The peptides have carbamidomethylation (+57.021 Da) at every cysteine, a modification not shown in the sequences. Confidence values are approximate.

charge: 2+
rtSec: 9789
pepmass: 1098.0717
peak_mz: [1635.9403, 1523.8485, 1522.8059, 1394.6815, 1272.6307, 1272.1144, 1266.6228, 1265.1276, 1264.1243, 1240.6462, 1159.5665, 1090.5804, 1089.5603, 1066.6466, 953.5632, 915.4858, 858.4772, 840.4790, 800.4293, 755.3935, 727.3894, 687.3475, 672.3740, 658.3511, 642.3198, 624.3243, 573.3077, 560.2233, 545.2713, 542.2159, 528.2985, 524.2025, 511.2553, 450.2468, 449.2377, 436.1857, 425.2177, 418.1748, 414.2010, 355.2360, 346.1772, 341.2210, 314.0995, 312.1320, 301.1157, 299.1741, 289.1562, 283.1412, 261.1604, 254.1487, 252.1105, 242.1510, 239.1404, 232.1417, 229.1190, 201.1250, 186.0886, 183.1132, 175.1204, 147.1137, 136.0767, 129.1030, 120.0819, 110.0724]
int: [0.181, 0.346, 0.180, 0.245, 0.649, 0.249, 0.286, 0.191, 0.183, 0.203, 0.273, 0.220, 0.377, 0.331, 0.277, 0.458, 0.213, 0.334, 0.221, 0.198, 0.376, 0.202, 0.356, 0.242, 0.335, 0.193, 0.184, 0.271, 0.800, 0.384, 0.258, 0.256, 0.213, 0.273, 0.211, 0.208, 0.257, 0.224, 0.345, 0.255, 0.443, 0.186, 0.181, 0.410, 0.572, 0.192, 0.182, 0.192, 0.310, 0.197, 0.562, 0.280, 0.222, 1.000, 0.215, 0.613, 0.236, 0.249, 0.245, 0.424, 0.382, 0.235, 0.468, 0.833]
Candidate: EVDDTIDNNIILLAQHIMK
P(correct): 90%
PTMs: none; Theoretical neutral mass: 2194.1304 Da; Precursor error: -0.7 ppm; Bonds covered: 8 of 18; Protein: Nuclear pore protein (CAALFM_C201220WA, A0A1D8PGB0); Protein's organism: Candida albicans; Measured neutral mass: 2194.129 Da; Order not fixed by the main ion series: E1-V2, D3-T5, I6-I10, A14-Q15, H16-M18
Peak annotations: 147.1137: y1+, 528.2985: y4+, 727.3894: y6+, 840.4790: y7+, 953.5632: y8+, 1066.6466: y9+, 1635.9403: y14+, 229.1190: b2+, 560.2233: b5+, 129.1030: y1-H2O+, 542.2159: b5-H2O+, 201.1250: a2+, 1089.5603: precursor-NH3++, 341.2210: internal-NII, 450.2468: internal-LAQH, 110.0724: immonium H

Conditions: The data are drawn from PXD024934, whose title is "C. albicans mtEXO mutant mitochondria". This sample is of Candida albicans origin. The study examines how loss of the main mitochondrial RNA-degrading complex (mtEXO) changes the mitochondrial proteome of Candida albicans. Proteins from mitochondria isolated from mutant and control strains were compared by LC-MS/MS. Experimental condition: material: isolated mitochondria; extract: FASP trypsin digest. The peptides come from proteins digested with trypsin. Instrument used: LTQ Orbitrap Elite. Fragmentation used: HCD.